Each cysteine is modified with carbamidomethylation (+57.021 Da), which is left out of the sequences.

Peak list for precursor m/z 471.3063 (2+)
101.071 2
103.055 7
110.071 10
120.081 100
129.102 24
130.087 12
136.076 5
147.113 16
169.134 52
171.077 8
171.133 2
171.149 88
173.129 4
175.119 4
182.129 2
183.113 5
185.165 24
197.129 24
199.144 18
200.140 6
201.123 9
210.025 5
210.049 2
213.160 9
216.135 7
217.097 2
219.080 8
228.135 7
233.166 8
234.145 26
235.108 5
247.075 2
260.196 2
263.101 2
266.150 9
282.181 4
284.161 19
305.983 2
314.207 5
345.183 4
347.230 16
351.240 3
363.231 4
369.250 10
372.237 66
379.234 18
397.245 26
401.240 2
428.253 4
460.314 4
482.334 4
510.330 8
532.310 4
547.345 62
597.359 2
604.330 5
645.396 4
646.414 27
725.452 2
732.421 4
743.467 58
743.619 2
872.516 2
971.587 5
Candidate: VVPVSIISK (very strong)
Modified residues: none
Elemental formula: C44H80N10O12
Calculated mass: 940.5957 Da
Mass error: +2.5 ppm
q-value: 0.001
Observed mass: 940.598 Da
Order not shown by the fragments: none
Matched peaks:
101.071 2 none
103.055 7 none
110.071 10 none
120.081 100 none
129.102 24 y1-H2O
130.087 12 y1-NH3
136.076 5 none
147.113 16 y1
169.134 52 int VP-CO
171.077 8 none
171.133 2 none
171.149 88 a2
173.129 4 int SI-CO
175.119 4 none
182.129 2 none
183.113 5 int SI-H2O
185.165 24 none
197.129 24 int VP
199.144 18 b2
200.140 6 none
201.123 9 int SI
210.025 5 none
210.049 2 none
213.160 9 none
216.135 7 y2-H2O
217.097 2 none
219.080 8 none
228.135 7 none
233.166 8 none
234.145 26 y2
235.108 5 none
247.075 2 none
260.196 2 none
263.101 2 none
266.150 9 int PVS-H2O
282.181 4 none
284.161 19 int PVS
305.983 2 none
314.207 5 int SII
345.183 4 none
347.230 16 y3
351.240 3 none
363.231 4 y7-H2O 2+
369.250 10 none
372.237 66 y7 2+
379.234 18 none
397.245 26 int PVSI
401.240 2 int SIIS
428.253 4 none
460.314 4 y4
482.334 4 none
510.330 8 int PVSII
532.310 4 none
547.345 62 y5
597.359 2 int PVSIIS
604.330 5 none
645.396 4 none
646.414 27 y6
725.452 2 y7-H2O
732.421 4 none
743.467 58 y7
743.619 2 none
872.516 2 none
971.587 5 none

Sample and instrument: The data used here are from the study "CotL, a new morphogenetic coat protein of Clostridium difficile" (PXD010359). Organism(s): Clostridioides difficile 630. Experimental condition: strain: 630; material: spores; extract: total spore proteins, urea 8 M. Digestion enzyme: trypsin. Fragmentation: HCD; instrument: Q Exactive HF.